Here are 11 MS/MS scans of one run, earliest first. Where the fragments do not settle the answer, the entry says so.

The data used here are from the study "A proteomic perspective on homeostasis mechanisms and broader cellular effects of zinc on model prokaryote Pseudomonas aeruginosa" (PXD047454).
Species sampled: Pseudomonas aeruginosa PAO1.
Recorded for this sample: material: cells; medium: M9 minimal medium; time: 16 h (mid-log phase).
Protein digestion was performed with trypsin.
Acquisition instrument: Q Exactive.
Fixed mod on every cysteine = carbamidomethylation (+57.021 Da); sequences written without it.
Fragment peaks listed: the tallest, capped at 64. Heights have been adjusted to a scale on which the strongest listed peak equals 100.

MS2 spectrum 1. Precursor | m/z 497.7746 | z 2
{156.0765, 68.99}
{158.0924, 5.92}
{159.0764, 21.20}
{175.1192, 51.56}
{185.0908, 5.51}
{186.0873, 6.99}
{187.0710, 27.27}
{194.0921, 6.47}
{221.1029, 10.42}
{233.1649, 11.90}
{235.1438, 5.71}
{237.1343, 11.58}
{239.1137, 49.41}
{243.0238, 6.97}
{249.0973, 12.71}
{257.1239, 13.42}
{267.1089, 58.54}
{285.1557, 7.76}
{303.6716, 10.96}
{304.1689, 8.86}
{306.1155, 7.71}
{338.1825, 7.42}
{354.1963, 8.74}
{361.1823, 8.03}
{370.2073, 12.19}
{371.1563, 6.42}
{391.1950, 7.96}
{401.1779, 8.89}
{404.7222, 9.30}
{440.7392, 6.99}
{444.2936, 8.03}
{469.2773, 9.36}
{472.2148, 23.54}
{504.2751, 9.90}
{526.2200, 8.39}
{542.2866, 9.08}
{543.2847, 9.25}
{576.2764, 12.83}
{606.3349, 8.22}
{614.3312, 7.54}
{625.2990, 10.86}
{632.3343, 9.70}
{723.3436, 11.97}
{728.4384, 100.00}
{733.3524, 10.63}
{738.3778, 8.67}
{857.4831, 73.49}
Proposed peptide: HEGQVVIGR
Estimated probability: 0.98
Theoretical neutral mass: 993.5356 Da | Error: -0.9 ppm
Labelled peaks: {"728.4384": "y(7)", "857.4831": "y(8)", "267.1089": "b(2)", "175.1192": "y(1)", "239.1137": "a(2)", "187.0710": "internal-EG", "159.0764": "internal-EG-CO", "249.0973": "b(2)-H2O", "444.2936": "y(4)", "285.1557": "internal-GQV", "186.0873": "internal-GQ", "158.0924": "y(1)-NH3"}

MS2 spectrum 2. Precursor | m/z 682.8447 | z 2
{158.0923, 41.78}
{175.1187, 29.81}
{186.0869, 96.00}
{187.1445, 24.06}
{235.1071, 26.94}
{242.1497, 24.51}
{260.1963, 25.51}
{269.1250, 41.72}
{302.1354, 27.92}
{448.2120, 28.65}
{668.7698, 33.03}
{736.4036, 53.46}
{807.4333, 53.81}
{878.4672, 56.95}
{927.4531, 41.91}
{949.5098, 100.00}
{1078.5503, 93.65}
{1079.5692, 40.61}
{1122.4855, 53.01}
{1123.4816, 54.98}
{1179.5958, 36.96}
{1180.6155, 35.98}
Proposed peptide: NATEAAAGKGEAFK
Estimated probability: 0.90
Theoretical neutral mass: 1363.6732 Da | Error: +1.2 ppm
Labelled peaks: {"949.5098": "y(10)", "186.0869": "b(2)", "1078.5503": "y(11)", "878.4672": "y(9)", "807.4333": "y(8)", "736.4036": "y(7)", "158.0923": "a(2)", "269.1250": "b(3)-H2O", "1179.5958": "y(12)", "302.1354": "internal-ATE"}

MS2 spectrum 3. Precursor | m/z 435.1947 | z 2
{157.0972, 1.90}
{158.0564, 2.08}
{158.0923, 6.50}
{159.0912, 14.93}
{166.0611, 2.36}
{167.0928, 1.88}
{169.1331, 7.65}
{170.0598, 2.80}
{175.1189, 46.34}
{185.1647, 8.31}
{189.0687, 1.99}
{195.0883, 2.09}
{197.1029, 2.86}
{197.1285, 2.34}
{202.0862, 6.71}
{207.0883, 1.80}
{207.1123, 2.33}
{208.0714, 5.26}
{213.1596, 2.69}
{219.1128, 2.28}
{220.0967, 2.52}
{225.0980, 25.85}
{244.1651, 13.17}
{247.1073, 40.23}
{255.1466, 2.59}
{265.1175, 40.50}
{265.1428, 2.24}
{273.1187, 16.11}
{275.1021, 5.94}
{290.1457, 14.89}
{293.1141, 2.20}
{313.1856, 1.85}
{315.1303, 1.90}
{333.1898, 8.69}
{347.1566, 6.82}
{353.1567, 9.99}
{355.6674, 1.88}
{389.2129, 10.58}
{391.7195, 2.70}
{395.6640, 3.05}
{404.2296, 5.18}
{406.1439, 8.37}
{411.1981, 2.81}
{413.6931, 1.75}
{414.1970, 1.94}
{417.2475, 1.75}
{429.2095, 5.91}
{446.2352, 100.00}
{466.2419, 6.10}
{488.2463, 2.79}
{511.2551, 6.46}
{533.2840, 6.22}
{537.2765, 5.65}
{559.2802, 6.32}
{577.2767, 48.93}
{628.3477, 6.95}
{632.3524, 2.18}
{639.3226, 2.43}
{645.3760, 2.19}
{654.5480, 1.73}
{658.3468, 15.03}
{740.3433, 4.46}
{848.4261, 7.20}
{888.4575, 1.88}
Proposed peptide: EYMGVDR
Estimated probability: 0.99
Theoretical neutral mass: 868.3749 Da | Error: -0.1 ppm
Labelled peaks: {"446.2352": "y(4)", "577.2767": "y(5)", "175.1189": "y(1)", "265.1175": "a(2)", "273.1187": "y(2)-NH3", "290.1457": "y(2)", "389.2129": "y(3)", "406.1439": "b(3)-H2O", "158.0923": "y(1)-NH3", "275.1021": "b(2)-H2O", "429.2095": "y(4)-NH3", "740.3433": "y(6)", "293.1141": "b(2)", "189.0687": "internal-MG", "157.0972": "internal-GV"}

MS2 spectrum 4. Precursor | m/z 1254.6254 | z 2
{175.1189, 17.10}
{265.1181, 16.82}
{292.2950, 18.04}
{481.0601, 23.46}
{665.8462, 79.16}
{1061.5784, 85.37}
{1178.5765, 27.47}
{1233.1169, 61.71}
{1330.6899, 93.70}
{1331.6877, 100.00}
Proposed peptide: TYLAQSGLTGADGPDASSAGRPLFR
Estimated probability: 0.60
Labelled peaks: {"1331.6877": "y(13) isotope", "1330.6899": "y(13)", "1061.5784": "y(10)", "665.8462": "y(13)++", "1178.5765": "b(12)", "175.1189": "y(1)", "265.1181": "b(2)"}

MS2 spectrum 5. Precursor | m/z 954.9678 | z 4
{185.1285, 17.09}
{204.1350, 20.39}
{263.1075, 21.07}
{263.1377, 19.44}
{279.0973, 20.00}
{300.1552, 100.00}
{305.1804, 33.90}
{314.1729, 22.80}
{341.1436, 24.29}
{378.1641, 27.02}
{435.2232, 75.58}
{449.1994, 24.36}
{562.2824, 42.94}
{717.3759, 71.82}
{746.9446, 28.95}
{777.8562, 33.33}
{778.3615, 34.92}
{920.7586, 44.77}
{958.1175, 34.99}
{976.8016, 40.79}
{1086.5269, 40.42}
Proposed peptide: LADYVVDIGPGAGVHGGQVVAEGTPDQVM[Oxidation]NHPDSLTGK
Estimated probability: 0.60
Labelled peaks: {"300.1552": "b(3)", "717.3759": "y(7)", "562.2824": "b(5)", "976.8016": "y(30)+++", "778.3615": "y(14)++ isotope", "305.1804": "y(3)", "777.8562": "y(14)++", "378.1641": "internal-DYV", "449.1994": "internal-ADYV", "341.1436": "internal-PDQ", "314.1729": "internal-VVD", "204.1350": "y(2)", "279.0973": "internal-DY", "263.1377": "internal-YV", "185.1285": "b(2)"}

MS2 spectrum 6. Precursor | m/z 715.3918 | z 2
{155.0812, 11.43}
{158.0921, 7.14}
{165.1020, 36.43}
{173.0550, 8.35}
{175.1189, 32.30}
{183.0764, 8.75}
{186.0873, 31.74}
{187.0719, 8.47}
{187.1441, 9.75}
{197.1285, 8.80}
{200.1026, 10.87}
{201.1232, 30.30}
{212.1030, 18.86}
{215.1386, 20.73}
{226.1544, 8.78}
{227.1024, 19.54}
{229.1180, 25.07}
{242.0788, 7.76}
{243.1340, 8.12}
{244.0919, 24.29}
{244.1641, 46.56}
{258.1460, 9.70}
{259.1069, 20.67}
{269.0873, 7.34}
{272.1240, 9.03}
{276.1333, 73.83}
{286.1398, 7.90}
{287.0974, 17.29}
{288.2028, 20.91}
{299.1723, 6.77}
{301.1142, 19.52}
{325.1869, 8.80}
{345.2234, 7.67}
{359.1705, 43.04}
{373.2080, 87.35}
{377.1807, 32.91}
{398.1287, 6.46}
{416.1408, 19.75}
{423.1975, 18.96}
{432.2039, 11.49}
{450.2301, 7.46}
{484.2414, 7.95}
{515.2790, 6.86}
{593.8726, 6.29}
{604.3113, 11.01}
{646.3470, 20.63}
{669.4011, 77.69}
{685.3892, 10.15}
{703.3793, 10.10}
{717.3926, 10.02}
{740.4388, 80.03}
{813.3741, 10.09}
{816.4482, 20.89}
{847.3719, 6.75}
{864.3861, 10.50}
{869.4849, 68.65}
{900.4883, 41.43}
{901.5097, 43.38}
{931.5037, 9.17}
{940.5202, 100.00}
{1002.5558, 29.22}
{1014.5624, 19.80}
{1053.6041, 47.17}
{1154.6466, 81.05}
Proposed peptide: FQTLAEAPNLLGR
Estimated probability: 0.99
Theoretical neutral mass: 1428.7725 Da | Error: -2.4 ppm
Labelled peaks: {"940.5202": "y(9)", "1154.6466": "y(11)", "740.4388": "y(7)", "669.4011": "y(6)", "276.1333": "b(2)", "869.4849": "y(8)", "1053.6041": "y(10)", "359.1705": "b(3)-H2O", "377.1807": "b(3)", "175.1189": "y(1)", "215.1386": "internal-TL", "259.1069": "b(2)-NH3", "212.1030": "internal-PN", "187.1441": "internal-TL-CO", "272.1240": "internal-AEA", "325.1869": "internal-PNL", "197.1285": "internal-TL-H2O", "345.2234": "y(3)", "158.0921": "y(1)-NH3"}

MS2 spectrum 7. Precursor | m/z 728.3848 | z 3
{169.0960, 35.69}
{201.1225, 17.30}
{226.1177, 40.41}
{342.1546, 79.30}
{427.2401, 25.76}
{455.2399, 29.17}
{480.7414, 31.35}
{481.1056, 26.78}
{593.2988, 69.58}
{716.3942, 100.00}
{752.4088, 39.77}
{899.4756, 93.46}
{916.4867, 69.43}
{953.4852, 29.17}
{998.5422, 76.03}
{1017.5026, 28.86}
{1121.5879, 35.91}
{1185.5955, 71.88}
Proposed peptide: FGHLPTVFVPAGPM[Oxidation]PTGISNK
Estimated probability: 0.90
Theoretical neutral mass: 2182.1245 Da | Error: +3.7 ppm
Labelled peaks: {"716.3942": "y(7)", "899.4756": "b(8)", "342.1546": "b(3)", "998.5422": "b(9)", "1185.5955": "y(12)", "593.2988": "y(12)++", "226.1177": "internal-PAG", "752.4088": "b(7)", "1121.5879": "y(12)-CH4SO", "169.0960": "internal-PA", "480.7414": "y(9)++", "455.2399": "b(4)", "1017.5026": "y(10)", "201.1225": "internal-TV"}

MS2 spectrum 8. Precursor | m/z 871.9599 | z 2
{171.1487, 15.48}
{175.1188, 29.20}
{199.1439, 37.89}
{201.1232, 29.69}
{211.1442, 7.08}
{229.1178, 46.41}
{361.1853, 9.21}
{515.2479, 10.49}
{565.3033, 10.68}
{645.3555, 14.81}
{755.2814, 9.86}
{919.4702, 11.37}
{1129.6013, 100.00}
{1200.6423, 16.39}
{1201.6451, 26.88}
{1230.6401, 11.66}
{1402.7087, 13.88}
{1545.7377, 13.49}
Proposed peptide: VELSNAPLMQLSVADR
Estimated probability: 0.90
Theoretical neutral mass: 1741.9033 Da | Error: +1.1 ppm
Labelled peaks: {"1129.6013": "y(10)", "229.1178": "b(2)", "201.1232": "a(2)", "175.1188": "y(1)", "1200.6423": "y(11)", "919.4702": "y(8)", "565.3033": "y(10)++", "361.1853": "y(3)", "211.1442": "internal-PL"}

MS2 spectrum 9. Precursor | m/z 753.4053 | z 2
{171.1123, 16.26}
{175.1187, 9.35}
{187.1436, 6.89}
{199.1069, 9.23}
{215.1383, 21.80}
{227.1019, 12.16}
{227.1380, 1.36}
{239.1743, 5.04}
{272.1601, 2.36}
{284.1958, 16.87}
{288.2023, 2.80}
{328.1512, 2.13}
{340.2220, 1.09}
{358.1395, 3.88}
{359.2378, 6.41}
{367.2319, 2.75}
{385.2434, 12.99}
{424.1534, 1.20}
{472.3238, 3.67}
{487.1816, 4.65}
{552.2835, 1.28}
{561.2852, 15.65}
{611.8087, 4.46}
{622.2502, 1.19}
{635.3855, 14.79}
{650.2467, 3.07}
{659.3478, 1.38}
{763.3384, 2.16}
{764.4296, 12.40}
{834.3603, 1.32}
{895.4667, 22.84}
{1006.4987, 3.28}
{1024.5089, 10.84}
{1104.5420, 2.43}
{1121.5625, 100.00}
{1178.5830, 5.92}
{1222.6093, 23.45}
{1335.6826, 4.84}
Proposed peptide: GIITPEMEYIAIR
Estimated probability: 0.99
Theoretical neutral mass: 1504.7960 Da | Error: +0.1 ppm
Labelled peaks: {"1121.5625": "y(9)", "1222.6093": "y(10)", "895.4667": "y(7)", "215.1383": "internal-IT", "284.1958": "b(3)", "171.1123": "b(2)", "561.2852": "y(9)++", "635.3855": "y(5)", "385.2434": "b(4)", "764.4296": "y(6)", "227.1019": "internal-PE", "1024.5089": "y(8)", "175.1187": "y(1)", "199.1069": "internal-TP", "187.1436": "internal-IT-CO", "359.2378": "y(3)", "1335.6826": "y(11)", "487.1816": "internal-PEME", "611.8087": "y(10)++", "358.1395": "internal-PEM", "472.3238": "y(4)", "1006.4987": "y(8)-H2O", "650.2467": "internal-PEMEY", "288.2023": "y(2)", "367.2319": "b(4)-H2O", "1104.5420": "y(9)-NH3", "328.1512": "internal-TPE", "659.3478": "y(11)-H2O++", "552.2835": "y(9)-H2O++", "424.1534": "internal-MEY"}

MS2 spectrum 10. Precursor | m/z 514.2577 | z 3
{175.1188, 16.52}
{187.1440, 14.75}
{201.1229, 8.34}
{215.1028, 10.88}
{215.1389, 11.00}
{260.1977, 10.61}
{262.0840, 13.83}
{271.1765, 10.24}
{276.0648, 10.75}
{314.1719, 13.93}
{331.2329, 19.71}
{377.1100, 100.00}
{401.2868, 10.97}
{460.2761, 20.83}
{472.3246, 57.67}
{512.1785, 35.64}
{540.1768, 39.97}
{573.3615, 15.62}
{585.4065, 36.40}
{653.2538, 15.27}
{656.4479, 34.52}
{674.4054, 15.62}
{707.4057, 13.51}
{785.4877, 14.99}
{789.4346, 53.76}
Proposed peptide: TCDYIVDTIEALK
Estimated probability: 0.99
Theoretical neutral mass: 1539.7491 Da | Error: +1.4 ppm
Labelled peaks: {"377.1100": "b(3)", "789.4346": "y(7)", "540.1768": "b(4)", "512.1785": "a(4)", "460.2761": "y(4)", "331.2329": "y(3)", "573.3615": "y(5)", "674.4054": "y(6)", "653.2538": "b(5)", "187.1440": "internal-TI-CO", "314.1719": "internal-IEA", "262.0840": "b(2)", "215.1389": "internal-TI", "215.1028": "internal-VD", "276.0648": "internal-CD", "260.1977": "y(2)"}

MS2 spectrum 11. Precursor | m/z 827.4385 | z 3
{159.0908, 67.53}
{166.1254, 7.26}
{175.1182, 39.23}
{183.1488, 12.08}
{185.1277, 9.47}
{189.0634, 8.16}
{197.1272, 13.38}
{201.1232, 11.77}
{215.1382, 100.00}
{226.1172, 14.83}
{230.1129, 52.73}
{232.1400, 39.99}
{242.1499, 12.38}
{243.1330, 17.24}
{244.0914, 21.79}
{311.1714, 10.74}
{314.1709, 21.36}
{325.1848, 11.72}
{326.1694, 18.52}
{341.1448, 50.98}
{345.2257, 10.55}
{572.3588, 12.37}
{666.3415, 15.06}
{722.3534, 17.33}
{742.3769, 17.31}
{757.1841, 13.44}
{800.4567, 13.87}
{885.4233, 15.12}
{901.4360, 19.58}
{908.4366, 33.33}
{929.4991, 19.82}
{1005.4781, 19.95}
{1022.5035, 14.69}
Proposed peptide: LEALQAQVLQAAEDAEDLNLIGR
Estimated probability: 0.90
Theoretical neutral mass: 2479.2918 Da | Error: +0.7 ppm
Labelled peaks: {"215.1382": "a(2)", "232.1400": "y(2)", "175.1182": "y(1)", "314.1709": "b(3)", "929.4991": "y(8)", "243.1330": "b(2)", "800.4567": "y(7)", "572.3588": "y(5)", "345.2257": "y(3)"}